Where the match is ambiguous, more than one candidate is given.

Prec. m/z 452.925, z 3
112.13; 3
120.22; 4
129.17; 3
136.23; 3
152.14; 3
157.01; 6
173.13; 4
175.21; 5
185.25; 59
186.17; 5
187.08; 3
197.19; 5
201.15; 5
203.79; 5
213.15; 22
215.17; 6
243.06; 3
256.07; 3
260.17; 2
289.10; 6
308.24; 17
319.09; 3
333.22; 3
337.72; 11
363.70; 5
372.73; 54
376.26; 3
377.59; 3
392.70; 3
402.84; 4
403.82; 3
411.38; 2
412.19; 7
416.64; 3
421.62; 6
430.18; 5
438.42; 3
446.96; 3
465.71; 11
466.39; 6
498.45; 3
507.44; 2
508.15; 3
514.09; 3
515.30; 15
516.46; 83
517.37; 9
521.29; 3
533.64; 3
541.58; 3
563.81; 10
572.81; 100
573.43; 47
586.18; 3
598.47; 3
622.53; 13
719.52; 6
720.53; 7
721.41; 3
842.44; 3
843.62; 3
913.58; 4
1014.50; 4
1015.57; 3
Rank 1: LVITADEGLRGGR
Confidence in the match: near certain, 99%
Mods: none
Chemical formula: C57H101N19O19
Calculated monoisotopic mass: 1355.7521 Da
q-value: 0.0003
Taxon: Methylorubrum extorquens
Stretches of unproven order: E7-R10
Fragment matches: y1 175.21; a2 185.25; b2 213.15; y3 289.10; y6^2 or b3-H2O 308.24; y7^2 372.73; y8^2 430.18; y9^2 465.71; b5 498.45; y10^2 516.46; b11^2 or y11-H2O^2 563.81; y11^2 572.81; y12^2 622.53

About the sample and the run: The sample material stems from Methylorubrum extorquens PA1. Experimental condition: strain: PA1; material: bacterial cells. Digestion: trypsin. The peptide ions were fragmented by HCD; the mass spectrometer was Orbitrap Fusion. MS2 resolution: low (0.5 m/z tolerance).